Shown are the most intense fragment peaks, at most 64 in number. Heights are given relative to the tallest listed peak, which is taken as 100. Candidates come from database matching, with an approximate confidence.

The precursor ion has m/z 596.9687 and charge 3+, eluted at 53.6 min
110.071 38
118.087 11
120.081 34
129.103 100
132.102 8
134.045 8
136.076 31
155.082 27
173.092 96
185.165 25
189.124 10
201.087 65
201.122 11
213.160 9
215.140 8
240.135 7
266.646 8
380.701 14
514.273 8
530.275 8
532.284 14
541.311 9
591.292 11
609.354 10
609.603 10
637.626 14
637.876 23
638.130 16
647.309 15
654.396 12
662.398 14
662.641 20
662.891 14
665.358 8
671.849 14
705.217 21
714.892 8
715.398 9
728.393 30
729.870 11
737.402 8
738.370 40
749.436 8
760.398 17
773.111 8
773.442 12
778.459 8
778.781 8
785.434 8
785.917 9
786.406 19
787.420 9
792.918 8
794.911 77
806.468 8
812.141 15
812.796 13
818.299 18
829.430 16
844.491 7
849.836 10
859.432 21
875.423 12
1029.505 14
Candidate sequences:
- AEIARLMEDLDRNKD (secure, 99%)
Modified residues: none
Formula: C73H125N23O27S
Calculated monoisotopic mass: 1787.8836 Da
Precursor error: +0.4 ppm
Bonds covered: 11 of 14
From protein: Protein S100-A6 (S100A6, P06703)
Residues: 51-65
Taxon: Homo sapiens
Neutral mass: 1787.884 Da
Order not shown by the fragments: A4-R5, R12-K14
What each peak is:
y1 +D	134.045
y4 +RNK	532.284
y4 2+	266.646
y5 +D	647.309
y6 +L	760.398
y6 2+	380.701
y7 +D	875.423
y12 2+	738.370
y13 2+ +I	794.911
y13 3+	530.275
y14 2+ +E	859.432
b2 +AE	201.087
b5 +IAR	541.311
b6 +L	654.396
b7 +M	785.434
b9 +ED	1029.505
y4-H2O	514.273
a2	173.092
parent-NH3 3+	591.292

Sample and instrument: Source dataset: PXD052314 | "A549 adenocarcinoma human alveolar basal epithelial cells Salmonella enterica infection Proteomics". Species in the dataset: Escherichia coli and Homo sapiens. Sample details: strain: A549; material: cells. The peptides went into the measurement without being digested by a protease. Acquired on Orbitrap Exploris 480 with HCD.